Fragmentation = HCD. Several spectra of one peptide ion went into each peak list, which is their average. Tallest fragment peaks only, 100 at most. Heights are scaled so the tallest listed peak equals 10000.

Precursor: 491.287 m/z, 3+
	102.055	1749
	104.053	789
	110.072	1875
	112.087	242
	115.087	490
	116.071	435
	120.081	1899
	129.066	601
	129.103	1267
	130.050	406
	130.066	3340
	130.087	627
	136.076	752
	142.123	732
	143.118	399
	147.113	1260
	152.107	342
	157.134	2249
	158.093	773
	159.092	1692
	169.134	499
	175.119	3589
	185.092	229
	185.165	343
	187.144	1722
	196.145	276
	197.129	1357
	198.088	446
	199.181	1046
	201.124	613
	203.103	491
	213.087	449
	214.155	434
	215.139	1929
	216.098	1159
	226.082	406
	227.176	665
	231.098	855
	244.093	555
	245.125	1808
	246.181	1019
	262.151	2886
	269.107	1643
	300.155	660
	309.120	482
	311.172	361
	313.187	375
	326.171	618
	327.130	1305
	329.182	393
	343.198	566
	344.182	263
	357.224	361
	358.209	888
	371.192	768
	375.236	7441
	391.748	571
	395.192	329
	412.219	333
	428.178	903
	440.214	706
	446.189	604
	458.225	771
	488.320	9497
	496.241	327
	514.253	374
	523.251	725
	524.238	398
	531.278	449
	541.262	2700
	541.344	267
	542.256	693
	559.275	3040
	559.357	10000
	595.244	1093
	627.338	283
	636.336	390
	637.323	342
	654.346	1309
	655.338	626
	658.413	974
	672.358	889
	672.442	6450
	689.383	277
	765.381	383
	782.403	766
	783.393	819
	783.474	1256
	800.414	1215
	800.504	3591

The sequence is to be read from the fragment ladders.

The neutral mass is 1470.839 Da for the 3+ precursor at m/z 491.287.

The y ions, taken from the C-terminus, build up from water plus a proton (19.018):
y1 175.119: +156.101 = R
y2 262.151: +87.032 = S
y3 375.236: +113.085 = L/I
y4 488.320: +113.084 = L/I
y5 559.357: +71.037 = A
y6 672.442: +113.085 = L/I
y7 800.504: +128.062 = Q
Last y ion to whole peptide (MH+): 671.34 = a stretch that the mass alone does not identify

With a proton (1.007) as the starting point, the b ladder from the N-terminus reads:
b2 215.139: +214.132 = a gap that may be L/I + T (this step gives no order)
b3 344.182: +129.043 = E
b4 458.225: +114.043 = N
b5 559.275: +101.050 = T
b6 672.358: +113.083 = L/I
b7 800.414: +128.056 = Q

That gives [gap 214.132]ENTLQLALLSR; these steps do not settle the rest. L stands for leucine or isoleucine, which have the same mass.

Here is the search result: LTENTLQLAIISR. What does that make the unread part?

LT accounts for the 214.132 gap (calc. 214.132).
Whole peptide: calculated 1470.841 Da, measured 1470.839.

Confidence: secure, 99%
Fragment matches:
- 559.357: y5
- 488.320: y4
- 375.236: y3
- 672.442: y6
- 800.504: y7
- 175.119: y1
- 559.275: b5
- 262.151: y2
- 541.262: b5-H2O
- 215.139: b2
- 245.125: y2-NH3
- 102.055: immonium E
- 187.144: a2
- 197.129: b2-H2O
- 654.346: b6-H2O
- 783.474: y7-NH3
- 800.414: b7
- 216.098: int NT
- 199.181: int II-CO
- 672.358: b6
- 358.209: y3-NH3
- 231.098: int TE
- 783.393: b7-NH3
- 158.093: y1-NH3
- 458.225: b4
- 782.403: b7-H2O
- 440.214: b4-H2O
- 542.256: b5-H2O 13C
- 227.176: int II
- 655.338: b6-NH3
- 326.171: b3-H2O
- 201.124: int IS
- 446.189: int TENT
- 391.748: y7-H2O(2+)
- 343.198: int TLQ
- 244.093: int EN
- 203.103: int TE-CO
- 531.278: a5
- 213.087: int TE-H2O
- 198.088: int NT-H2O
- 226.082: int EN-H2O
- 329.182: int NTL
- 313.187: int QLA
- 311.172: int NTL-H2O
- 357.224: y3-H2O
- 541.344: y5-H2O
- 344.182: b3
- 112.087: immonium R-NH3